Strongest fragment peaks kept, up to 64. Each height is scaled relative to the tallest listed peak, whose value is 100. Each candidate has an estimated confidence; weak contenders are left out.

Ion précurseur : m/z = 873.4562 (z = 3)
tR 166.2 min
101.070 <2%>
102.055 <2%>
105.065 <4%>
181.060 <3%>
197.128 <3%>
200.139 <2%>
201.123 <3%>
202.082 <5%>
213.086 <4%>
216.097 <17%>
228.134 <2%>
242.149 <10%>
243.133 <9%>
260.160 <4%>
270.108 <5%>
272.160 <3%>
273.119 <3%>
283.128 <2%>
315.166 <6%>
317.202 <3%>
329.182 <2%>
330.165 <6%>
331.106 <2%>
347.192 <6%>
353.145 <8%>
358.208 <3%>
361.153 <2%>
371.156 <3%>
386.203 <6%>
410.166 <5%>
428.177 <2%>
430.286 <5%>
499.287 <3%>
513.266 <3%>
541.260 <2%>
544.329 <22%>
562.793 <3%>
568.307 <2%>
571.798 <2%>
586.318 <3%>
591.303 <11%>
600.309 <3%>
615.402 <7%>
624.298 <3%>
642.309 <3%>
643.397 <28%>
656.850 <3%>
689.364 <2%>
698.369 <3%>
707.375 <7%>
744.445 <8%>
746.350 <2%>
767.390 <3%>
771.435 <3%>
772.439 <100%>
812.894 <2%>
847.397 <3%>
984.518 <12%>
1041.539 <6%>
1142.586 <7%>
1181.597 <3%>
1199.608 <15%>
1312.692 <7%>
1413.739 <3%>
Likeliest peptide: (tmt)-SLNVEPDGTGLTC(cam)SLASNIISQL
How sure: firm, 99%
PTMs: a TMT 6/10/11-plex tag on the N-terminus and carbamidomethylation on C13; Elemental formula: C108[13C]4H189N28[15N]O40S; Theoretical neutral mass: 2617.3472 Da; Intensity explained: 78%; Backbone bonds with an ion: 13 of 22; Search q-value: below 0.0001; Source protein: Peroxiredoxin-5 (A0ABI7YRC6); Measured neutral mass: 2617.347 Da
Peak identities:
m/z 101.070: immonium Q
m/z 102.055: immonium E
m/z 200.139: internal LN-28
m/z 201.123: internal SL
m/z 202.082: internal SN
m/z 213.086: internal PD
m/z 216.097: internal SQ
m/z 228.134: internal LN
m/z 242.149: y2-18
m/z 243.133: y2-17
m/z 260.160: y2
m/z 270.108: internal PDG
m/z 272.160: internal TGL
m/z 273.119: internal ASN
m/z 315.166: internal SNI
m/z 317.202: b1
m/z 329.182: y3-18
m/z 330.165: y3-17
m/z 347.192: y3
m/z 361.153: internal C(cam)SL
m/z 371.156: internal PDGT
m/z 386.203: internal LASN
m/z 428.177: internal PDGTG
m/z 430.286: b2
m/z 541.260: internal PDGTGL
m/z 544.329: b3
m/z 615.402: a4
m/z 643.397: b4
m/z 744.445: a5
m/z 772.439: b5
m/z 984.518: b7
m/z 1041.539: b8
m/z 1142.586: b9
m/z 1181.597: b10-18
m/z 1199.608: b10
m/z 1312.692: b11
m/z 1413.739: b12

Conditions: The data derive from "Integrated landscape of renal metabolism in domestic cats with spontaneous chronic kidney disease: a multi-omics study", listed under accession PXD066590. The sample was sourced from Felis catus. Sample details: material: kidney cortex. The peptides come from proteins digested with trypsin. These spectra were measured on Orbitrap Fusion Lumos.